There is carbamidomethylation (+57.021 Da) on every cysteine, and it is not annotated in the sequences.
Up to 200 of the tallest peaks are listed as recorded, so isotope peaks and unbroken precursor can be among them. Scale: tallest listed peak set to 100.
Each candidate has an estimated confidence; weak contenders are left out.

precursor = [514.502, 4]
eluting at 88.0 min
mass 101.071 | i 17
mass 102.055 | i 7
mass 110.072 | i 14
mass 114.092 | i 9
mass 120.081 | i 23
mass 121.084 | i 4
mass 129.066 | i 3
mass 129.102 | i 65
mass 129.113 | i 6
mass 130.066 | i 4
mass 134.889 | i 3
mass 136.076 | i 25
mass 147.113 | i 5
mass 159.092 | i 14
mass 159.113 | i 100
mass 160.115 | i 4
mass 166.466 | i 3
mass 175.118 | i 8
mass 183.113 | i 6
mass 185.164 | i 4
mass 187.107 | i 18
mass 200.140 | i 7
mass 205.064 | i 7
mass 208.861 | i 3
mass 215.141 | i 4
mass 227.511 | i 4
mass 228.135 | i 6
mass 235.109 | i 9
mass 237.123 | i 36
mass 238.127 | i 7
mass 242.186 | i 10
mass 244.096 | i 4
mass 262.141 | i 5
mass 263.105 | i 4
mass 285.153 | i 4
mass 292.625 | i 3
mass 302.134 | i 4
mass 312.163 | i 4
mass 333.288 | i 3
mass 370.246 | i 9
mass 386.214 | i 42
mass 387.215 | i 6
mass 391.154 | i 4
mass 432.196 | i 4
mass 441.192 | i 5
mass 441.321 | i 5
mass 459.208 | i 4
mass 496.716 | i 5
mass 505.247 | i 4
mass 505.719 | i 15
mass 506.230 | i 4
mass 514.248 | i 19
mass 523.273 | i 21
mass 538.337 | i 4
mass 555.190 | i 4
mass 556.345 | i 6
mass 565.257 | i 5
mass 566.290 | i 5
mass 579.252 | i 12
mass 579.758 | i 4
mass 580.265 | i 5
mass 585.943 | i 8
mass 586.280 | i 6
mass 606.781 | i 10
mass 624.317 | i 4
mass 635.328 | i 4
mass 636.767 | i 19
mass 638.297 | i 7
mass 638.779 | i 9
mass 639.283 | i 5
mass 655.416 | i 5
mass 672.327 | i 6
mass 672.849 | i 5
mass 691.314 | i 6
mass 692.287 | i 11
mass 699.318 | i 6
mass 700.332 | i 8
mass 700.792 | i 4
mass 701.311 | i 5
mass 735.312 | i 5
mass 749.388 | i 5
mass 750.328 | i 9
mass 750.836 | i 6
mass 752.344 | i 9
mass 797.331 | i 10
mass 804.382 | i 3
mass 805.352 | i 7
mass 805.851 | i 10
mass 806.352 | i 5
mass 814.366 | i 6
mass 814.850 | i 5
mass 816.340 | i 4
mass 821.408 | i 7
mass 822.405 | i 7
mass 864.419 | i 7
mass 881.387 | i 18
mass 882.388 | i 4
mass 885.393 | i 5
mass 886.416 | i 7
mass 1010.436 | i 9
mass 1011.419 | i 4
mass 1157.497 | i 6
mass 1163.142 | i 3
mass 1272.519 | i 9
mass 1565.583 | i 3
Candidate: SVLKQVQDFEENDHPNR, 99%
Modifications: none | Cleavages seen: 14 of 16 | Protein: Cytochrome b-c1 complex subunit 1, mitochondrial (COR1, P07256) | Species: Saccharomyces cerevisiae | Measured neutral mass: 2053.979 Da
Explained peaks:
mz,ion
101.071,imm(Q)
102.055,imm(E)
110.072,imm(H)
120.081,imm(F)
121.084,imm(F) iso1
129.113,imm(R)
159.113,a2+
160.115,a2+ iso1
175.118,y1+
187.107,b2+
200.140,int. QV-CO
228.135,int. QV
242.186,int. LK
262.141,y4++
370.246,int. LKQ
386.214,y3+
387.215,y3+ iso1
432.196,y7-H2O++
441.192,y7++
496.716,y8-H2O++
505.719,y8++
523.273,y4+
538.337,b5-H2O+
556.345,b5+
579.252,y9++
579.758,y9++ iso1
580.265,y9++ iso2
585.943,y14+++
586.280,y14+++ iso1
636.767,y10++
638.297,y5+
655.416,b6+
692.287,y11-NH3++
700.792,y11++
735.312,y6-NH3+
750.328,y12++
750.836,y12++ iso1
752.344,y6+
805.352,y13-H2O++
805.851,y13-NH3++
806.352,y13-NH3++ iso1
814.366,y13++
881.387,y7+
882.388,y7+ iso1
1010.436,y8+
1157.497,y9+
1272.519,y10+

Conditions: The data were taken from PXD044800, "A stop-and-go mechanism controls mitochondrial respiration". The biological material was derived from Saccharomyces cerevisiae. The sample: material: mitochondria. Proteolysis: trypsin. Note that the instrument was Orbitrap Exploris 480.